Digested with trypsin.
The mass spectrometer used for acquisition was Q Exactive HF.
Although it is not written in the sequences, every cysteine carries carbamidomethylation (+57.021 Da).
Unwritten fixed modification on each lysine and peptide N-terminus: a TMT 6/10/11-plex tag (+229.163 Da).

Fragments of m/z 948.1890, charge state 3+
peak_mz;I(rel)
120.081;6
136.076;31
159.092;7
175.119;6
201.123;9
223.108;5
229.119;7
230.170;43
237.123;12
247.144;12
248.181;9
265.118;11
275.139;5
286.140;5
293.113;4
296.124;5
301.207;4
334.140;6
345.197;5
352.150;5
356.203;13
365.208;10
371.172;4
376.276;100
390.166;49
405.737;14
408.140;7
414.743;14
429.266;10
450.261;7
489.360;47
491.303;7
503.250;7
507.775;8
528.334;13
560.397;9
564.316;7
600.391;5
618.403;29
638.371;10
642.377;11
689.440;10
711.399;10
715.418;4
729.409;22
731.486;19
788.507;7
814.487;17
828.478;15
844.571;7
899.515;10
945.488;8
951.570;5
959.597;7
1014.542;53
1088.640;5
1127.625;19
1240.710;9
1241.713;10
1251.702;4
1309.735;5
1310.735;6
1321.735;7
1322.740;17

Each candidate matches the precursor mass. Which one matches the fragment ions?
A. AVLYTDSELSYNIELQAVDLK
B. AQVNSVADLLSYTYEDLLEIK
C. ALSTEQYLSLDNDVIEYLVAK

Choice B (AQVNSVADLLSYTYEDLLEIK).

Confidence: confident
Peak annotations: immonium Y 136.076 | internal LS 201.123 | internal DL 229.119 | intact tag 230.170 | internal YT-CO 237.123 | internal YT 265.118 | internal VAD 286.140 | internal YE 293.113 | b1 301.207 | internal SYT-H2O 334.140 | internal SYT 352.150 | y1 376.276 | internal YED 408.140 | b2 429.266 | y2 489.360 | b3 528.334 | y3-H2O 600.391 | y3 618.403 | b4 642.377 | b5-H2O 711.399 | b5 729.409 | y4 731.486 | b6 828.478 | y5 844.571 | b7 899.515 | y6 959.597 | b8 1014.542 | y7 1088.640 | b9 1127.625 | b10 1240.710 | b10 13C 1241.713 | y8 1251.702 | b11-H2O 1309.735 | b11-H2O 13C 1310.735